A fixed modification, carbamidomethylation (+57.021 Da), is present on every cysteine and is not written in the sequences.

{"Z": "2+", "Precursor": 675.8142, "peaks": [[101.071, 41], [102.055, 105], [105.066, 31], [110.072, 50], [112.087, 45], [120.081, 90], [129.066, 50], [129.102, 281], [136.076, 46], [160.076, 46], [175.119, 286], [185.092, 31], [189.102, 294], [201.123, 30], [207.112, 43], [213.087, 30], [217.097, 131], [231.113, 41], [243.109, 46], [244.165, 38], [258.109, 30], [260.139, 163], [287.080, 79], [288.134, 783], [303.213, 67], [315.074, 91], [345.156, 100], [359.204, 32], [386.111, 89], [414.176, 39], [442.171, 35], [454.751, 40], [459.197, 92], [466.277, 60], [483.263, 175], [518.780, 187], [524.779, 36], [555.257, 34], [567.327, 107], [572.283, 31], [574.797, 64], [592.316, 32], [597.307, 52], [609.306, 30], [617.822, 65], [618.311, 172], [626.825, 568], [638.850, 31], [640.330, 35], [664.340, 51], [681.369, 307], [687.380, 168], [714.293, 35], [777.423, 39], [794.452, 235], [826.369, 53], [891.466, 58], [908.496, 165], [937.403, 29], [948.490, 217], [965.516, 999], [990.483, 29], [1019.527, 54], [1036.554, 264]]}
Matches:
1. S[Phospho]FAGNLNTYKR	0.99
Theoretical neutral mass: 1349.6129 Da
Explained intensity: 72%
Bonds covered: 10 of 10
Protein match: ATP-dependent 6-phosphofructokinase, platelet type (PFKP, Q01813)
Position in protein: 386-396
Taxon: Homo sapiens
What each peak is: y1+ at 175.119; y2+ at 303.213; y3+ at 466.277; y4+ at 567.327; y5+ at 681.369; y6+ at 794.452; y7+ at 908.496; y7++ at 454.751; y8+ at 965.516; y8++ at 483.263; y9+ at 1036.554; y9++ at 518.780; y10++ at 592.316; b2+ at 315.074; b3+ at 386.111; y5-NH3+ at 664.340; y6-NH3+ at 777.423; y7-NH3+ at 891.466; y8-NH3+ at 948.490; y9-NH3+ at 1019.527; b2-H3PO4+ at 217.097; b3-H3PO4+ at 288.134; b4-H3PO4+ at 345.156; b5-H3PO4+ at 459.197; b6-H3PO4+ at 572.283; a2+ at 287.080; prec-H3PO4++ at 626.825; int(AG-CO) at 101.071; int(AG) at 129.066; int(AGN) at 243.109; imm. R-NH3 at 112.087; imm. F at 120.081; imm. Y at 136.076

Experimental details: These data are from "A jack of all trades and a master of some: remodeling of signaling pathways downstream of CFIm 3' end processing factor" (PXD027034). Origin (species): Homo sapiens. Sample details: material: cultured cells (cell line). Spectra were acquired on Q Exactive HF.